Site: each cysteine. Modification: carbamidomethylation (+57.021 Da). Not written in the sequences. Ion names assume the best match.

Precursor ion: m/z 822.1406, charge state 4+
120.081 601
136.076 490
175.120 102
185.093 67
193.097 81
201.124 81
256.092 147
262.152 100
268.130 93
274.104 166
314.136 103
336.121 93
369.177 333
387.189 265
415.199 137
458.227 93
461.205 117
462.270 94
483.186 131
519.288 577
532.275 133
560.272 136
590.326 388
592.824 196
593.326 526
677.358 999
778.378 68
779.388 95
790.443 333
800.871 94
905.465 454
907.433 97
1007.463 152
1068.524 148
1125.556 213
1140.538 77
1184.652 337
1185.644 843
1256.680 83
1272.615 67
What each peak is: 175.120 is y1 +R, 262.152 is y2 +S, 462.270 is y4 +SI, 519.288 is y5 +G, 590.326 is y6 +A, 677.358 is y7 +S, 790.443 is y8 +I, 905.465 is y9 +D, 1068.524 is y10 +Y, 1125.556 is y11 +G, 1272.615 is y12 +F, 185.093 is b2 +SP, 532.275 is b5 +TFV, 800.871 is b15++, 907.433 is b18++ +VGG, 1007.463 is b20++ +AE, 268.130 is b3-H2O, 415.199 is b4-H2O, 201.124 is internal-IS, 336.121 is internal-GYD, 387.189 is internal-DISA, 461.205 is internal-LT[+27.9949]M[+15.9949]A, 483.186 is internal-FGYD, 120.081 is immonium F, 136.076 is immonium Y
Rank 1: SPTFVGDLT[+27.9949]M[+15.9949]AHEGIVGGAEFGYDISAGSISR
Assignment confidence: 40%
Close rivals: SPT[+27.9949]FVGDLTM[+15.9949]AHEGIVGGAEFGYDISAGSISR, probability 20%; [+27.9949]-SPTFVGDLTM[+15.9949]AHEGIVGGAEFGYDISAGSISR, probability 10%; S[+27.9949]PTFVGDLTM[+15.9949]AHEGIVGGAEFGYDISAGSISR, probability 5%

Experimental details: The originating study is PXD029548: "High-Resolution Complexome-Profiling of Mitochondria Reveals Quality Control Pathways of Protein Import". The sample was obtained from Saccharomyces cerevisiae. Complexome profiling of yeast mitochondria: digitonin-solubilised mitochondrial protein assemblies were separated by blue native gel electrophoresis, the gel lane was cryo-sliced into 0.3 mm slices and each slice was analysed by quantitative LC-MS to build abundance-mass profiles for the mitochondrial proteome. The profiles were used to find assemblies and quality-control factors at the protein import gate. Recorded for this sample: material: isolated mitochondria; extract: digitonin-solubilised protein complexes, blue native gel slice; fraction: gel slice 113. Digestion protease: trypsin. Tandem mass spectra were obtained on Orbitrap Exploris 480.